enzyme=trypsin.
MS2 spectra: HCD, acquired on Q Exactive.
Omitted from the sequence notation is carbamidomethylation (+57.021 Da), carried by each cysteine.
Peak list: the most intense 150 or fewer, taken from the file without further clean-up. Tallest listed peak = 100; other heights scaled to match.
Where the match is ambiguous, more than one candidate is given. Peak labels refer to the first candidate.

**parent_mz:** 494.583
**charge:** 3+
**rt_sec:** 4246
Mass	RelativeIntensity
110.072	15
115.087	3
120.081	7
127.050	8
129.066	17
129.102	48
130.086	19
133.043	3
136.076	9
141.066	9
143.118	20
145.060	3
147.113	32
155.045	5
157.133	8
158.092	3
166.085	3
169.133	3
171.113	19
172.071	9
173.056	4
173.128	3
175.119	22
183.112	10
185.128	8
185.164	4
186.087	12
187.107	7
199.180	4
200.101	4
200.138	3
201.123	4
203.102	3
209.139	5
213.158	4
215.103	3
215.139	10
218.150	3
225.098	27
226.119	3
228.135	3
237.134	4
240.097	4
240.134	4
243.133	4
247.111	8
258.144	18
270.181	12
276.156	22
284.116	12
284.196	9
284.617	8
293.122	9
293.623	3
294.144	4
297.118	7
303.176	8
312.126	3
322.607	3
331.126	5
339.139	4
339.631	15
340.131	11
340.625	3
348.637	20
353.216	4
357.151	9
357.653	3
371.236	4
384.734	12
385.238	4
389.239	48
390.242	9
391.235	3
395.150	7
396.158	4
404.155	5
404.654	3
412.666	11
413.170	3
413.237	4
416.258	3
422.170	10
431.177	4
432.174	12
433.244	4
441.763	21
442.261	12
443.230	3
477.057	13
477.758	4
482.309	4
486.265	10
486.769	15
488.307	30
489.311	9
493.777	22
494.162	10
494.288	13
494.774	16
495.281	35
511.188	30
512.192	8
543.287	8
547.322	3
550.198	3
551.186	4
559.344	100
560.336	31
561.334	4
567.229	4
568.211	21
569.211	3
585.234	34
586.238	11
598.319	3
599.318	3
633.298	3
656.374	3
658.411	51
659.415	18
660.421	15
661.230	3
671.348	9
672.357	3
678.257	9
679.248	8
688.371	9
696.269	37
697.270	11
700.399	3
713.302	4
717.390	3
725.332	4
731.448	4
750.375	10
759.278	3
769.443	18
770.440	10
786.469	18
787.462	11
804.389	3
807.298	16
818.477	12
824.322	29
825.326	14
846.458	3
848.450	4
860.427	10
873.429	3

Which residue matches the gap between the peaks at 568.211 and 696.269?
The separation is 128.058, consistent with glutamine (Q) at residue mass 128.059.

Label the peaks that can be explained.
147.113: y1, 276.156: y2, 389.239: y3, 488.307: y4, 559.344: y5, 658.411: y6, 786.469: y7, 225.098: b2, 339.139: b3, 396.158: b4, 511.188: b5, 568.211: b6, 696.269: b7, 348.637: b7++, 824.322: b8, 412.666: b8++, 129.102: y1-H2O, 130.086: y1-NH3, 258.144: y2-H2O, 769.443: y7-NH3, 384.734: y7-H2O++, 550.198: b6-H2O, 551.186: b6-NH3, 678.257: b7-H2O, 679.248: b7-NH3, 339.631: b7-H2O++, 807.298: b8-NH3, 404.155: b8-NH3++, 143.118: int VA-CO, 145.060: int GD-CO, 158.092: int GQ-CO, 171.113: int VA, 172.071: int NG, 173.056: int GD, 185.164: int VL-CO, 186.087: int GQ, 200.138: int QV-CO, 213.158: int VL, 215.139: int LE-CO, 228.135: int QV, 243.133: int LE, 270.181: int VAV, 284.196: int AVL, 413.237: int AVLE, 110.072: imm. H, 340.131: b7-H2O++ isotope, 385.238: y7-H2O++ isotope, 390.242: y3 isotope, 404.654: b8-NH3++ isotope, 413.170: b8++ isotope, 489.311: y4 isotope, 512.192: b5 isotope, 569.211: b6 isotope, 659.415: y6 isotope, 660.421: y6 2nd isotope, 697.270: b7 isotope, 770.440: y7-NH3 isotope, 825.326: b8 isotope

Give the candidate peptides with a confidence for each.
* SHNGDGQQVAVLEK (99%)

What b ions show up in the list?
b2, b3, b4, b5, b6, b7 and b8.

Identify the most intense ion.
m/z: 559.344 | Ion: y5 | Description: the last 5 residues (AVLEK), charge 1+

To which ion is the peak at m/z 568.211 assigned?
What appears at m/z 568.211 is b6, namely the first 6 residues (SHNGDG), charge 1+.